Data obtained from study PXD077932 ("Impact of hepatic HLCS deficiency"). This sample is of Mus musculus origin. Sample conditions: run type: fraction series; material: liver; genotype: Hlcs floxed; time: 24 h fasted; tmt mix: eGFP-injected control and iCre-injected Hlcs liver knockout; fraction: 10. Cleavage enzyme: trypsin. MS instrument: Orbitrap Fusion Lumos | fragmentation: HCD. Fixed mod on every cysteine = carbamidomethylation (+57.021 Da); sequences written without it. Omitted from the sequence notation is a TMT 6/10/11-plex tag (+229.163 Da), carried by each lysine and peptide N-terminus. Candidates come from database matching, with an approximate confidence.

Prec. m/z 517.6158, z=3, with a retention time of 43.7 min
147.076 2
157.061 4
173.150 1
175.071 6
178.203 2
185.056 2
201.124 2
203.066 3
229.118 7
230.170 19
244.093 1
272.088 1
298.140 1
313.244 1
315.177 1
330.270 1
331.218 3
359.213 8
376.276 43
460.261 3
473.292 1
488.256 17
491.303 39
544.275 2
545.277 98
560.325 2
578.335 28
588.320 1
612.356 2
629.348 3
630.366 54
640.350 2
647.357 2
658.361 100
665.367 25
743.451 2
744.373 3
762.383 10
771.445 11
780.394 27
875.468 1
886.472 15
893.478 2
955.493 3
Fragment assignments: internal SS-CO = 147.076; internal SS-H2O = 157.061; internal SS = 175.071; internal DS-H2O = 185.056; internal ID-CO = 201.124; internal DS = 203.066; internal ID = 229.118; whole tag = 230.170; a1 = 331.218; b1 = 359.213; y1 = 376.276; a2 = 460.261; y2-H2O = 473.292; b2 = 488.256; y2 = 491.303; b3 = 545.277; y3-H2O = 560.325; y3 = 578.335; a4 = 630.366; b4-H2O = 640.350; y4-H2O = 647.357; b4 = 658.361; y4 = 665.367; a5 = 743.451; y5-H2O = 762.383; b5 = 771.445; y5 = 780.394; y6-H2O = 875.468; b6 = 886.472; y6 = 893.478; b7-H2O = 955.493
Proposed sequence: EEGIIDSSDK 99%
Calculated mass: 1549.8241 Da; Share of listed intensity explained: 96%; Bonds covered: 9 of 9; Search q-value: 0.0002; Organism: Mus musculus; Measured neutral mass: 1549.826 Da